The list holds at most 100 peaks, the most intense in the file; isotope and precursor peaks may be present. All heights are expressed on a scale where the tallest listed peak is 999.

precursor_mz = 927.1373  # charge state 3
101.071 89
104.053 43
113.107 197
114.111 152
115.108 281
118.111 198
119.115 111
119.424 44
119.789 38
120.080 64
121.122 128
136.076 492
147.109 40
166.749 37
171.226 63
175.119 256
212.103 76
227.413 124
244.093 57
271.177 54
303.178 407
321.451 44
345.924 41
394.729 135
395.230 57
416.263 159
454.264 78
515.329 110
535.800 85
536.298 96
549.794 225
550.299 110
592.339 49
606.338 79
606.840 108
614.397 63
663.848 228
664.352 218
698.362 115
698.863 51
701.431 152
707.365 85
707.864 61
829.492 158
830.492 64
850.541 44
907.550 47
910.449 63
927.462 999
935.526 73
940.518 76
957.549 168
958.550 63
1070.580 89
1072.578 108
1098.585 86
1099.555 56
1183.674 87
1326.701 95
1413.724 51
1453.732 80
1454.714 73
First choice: (+304.21)-TRPEFYLN(+0.98)SYMDQQSVVGAIR 0.90
PTMs: an iTRAQ 8-plex tag on the N-terminus and deamidation on N8 | Calculated mass: 2778.3954 Da | Bond coverage: 14 of 20 | Stretches of unproven order: T1-E4, Y10-M11, G18-I20
Interpreted peaks:
y1	175.12
y4	416.26
y5	515.33
y6	614.40
y7	701.43
y8	829.49
y9	957.55
y10	1072.58
y13	1453.73
b4++	394.73
b5	935.53
b6	1098.59
b6++	549.79
b7++	606.34
b8	1326.70
b8++	663.85
b9	1413.72
b9++	707.37
y2-NH3	271.18
y9-NH3	940.52
b9-H2O++	698.36
internal DQ	244.09
imm. Q	101.07
imm. M	104.05
imm. Y	136.08
tag reporter	113.11
tag reporter	114.11
tag reporter	115.11
tag reporter	118.11
tag reporter	119.12
tag reporter	121.12
b4++ isotope	395.23
b6++ isotope	550.30
b7++ isotope	606.84
b8++ isotope	664.35
b9-H2O++ isotope	698.86
b9++ isotope	707.86
y8 isotope	830.49
y9 isotope	958.55

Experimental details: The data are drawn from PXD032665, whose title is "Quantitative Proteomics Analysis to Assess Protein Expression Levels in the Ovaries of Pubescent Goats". The sample derives from Capra hircus. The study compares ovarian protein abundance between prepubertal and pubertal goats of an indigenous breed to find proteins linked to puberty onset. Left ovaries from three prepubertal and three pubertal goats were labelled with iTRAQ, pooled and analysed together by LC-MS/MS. Conditions of this sample: strain: Anhui white goat; material: ovary; itraq mix: prepubertal and pubertal ovaries. The protease here was trypsin. Measurements were performed with Q Exactive HF as the instrument.